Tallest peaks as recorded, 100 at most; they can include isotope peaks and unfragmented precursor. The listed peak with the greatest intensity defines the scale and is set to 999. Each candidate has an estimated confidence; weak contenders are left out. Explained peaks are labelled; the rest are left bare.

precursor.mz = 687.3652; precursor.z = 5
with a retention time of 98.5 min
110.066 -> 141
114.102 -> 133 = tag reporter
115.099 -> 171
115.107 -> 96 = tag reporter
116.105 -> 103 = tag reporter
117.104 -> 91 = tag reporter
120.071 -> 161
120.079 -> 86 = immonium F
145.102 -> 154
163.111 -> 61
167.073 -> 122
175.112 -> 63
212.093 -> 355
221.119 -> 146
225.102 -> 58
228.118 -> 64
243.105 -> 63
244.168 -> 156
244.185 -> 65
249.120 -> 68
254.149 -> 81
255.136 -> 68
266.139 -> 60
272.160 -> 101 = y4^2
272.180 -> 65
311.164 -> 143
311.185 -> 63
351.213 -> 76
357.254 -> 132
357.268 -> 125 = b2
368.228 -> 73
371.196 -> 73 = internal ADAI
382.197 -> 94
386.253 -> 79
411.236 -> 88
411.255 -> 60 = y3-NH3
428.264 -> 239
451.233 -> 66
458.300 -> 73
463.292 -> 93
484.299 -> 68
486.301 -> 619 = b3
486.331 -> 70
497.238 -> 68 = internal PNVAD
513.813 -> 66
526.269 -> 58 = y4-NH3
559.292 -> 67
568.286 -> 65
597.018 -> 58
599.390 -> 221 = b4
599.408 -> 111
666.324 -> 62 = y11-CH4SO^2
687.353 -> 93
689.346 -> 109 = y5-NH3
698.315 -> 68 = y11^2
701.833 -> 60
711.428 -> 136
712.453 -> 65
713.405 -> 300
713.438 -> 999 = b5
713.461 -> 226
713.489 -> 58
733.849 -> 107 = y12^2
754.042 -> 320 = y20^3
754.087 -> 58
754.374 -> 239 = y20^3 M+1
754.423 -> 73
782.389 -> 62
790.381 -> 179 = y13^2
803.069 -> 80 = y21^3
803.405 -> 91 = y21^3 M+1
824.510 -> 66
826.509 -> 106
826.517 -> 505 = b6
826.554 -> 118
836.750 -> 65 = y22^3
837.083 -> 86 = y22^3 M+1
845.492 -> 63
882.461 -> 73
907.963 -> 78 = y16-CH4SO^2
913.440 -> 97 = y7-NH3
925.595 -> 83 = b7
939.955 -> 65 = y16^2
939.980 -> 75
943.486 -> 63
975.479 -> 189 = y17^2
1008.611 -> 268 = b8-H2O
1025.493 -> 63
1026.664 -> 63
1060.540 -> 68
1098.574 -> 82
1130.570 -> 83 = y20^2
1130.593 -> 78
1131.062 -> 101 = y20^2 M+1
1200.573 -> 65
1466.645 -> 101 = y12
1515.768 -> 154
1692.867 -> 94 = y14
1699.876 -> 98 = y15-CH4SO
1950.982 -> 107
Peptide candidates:
1) (+144.10)-VLEINLVTFPNVADAILANGM(+15.99)FSHYDRPR: probable
Molecular formula: C152[13C]3H242N41[15N]O44S; Bonds covered: 15 of 28; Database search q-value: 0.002; Measured neutral mass: 3431.790 Da

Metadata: The sample under study is from Arabidopsis thaliana. The sample: material: root; fraction: SCX fraction 48. Enzyme used for proteolysis: trypsin. Measurements were performed with TripleTOF 5600 as the instrument.